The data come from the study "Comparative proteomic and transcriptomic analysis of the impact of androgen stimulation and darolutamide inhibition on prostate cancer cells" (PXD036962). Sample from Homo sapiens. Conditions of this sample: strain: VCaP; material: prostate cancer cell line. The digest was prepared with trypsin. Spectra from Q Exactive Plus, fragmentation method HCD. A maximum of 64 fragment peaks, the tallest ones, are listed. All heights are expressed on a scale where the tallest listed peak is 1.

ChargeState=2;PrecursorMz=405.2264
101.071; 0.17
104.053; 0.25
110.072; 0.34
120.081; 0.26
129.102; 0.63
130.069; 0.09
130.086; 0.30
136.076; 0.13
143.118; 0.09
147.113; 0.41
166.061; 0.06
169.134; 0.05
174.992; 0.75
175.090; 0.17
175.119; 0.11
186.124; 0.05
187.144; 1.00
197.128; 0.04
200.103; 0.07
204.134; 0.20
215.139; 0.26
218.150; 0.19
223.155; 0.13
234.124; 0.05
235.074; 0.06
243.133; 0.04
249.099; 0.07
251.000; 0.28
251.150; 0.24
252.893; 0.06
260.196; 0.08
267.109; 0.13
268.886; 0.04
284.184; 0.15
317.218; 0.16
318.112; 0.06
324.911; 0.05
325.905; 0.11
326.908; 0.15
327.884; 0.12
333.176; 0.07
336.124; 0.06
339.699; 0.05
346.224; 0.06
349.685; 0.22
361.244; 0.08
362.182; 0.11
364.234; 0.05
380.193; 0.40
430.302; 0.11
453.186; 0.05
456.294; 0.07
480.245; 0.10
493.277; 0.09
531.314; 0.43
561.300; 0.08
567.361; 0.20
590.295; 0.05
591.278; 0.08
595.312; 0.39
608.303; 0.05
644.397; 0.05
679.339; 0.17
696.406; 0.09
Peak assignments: {"147.113": "y1 +K", "260.196": "y2 +L", "361.244": "y3 +T", "595.312": "y5 +SM[+15.9949]", "215.139": "b2 +TL", "129.102": "y1-18", "130.086": "y1-17", "531.314": "y5-64", "644.397": "y6-64", "197.128": "b2-18", "187.144": "a2", "318.112": "int(SM[+15.9949]T-18)", "336.124": "int(SM[+15.9949]T)", "104.053": "imm. M"}
Best match: TLSM[+15.9949]TLK
Posterior probability: 0.95
Formula: C34H64N8O12S
Backbone bonds with an ion: 4 of 6
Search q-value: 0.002
Order taken from the database: T1-L2, S3-M4
Apparently also in the isolation window: IEHLIGK (2+, m/z 405.25): y2 204.134, b2 243.133, y3 317.218, b3 380.193, y4 430.302, b4 493.277, y5 567.361, y6 696.406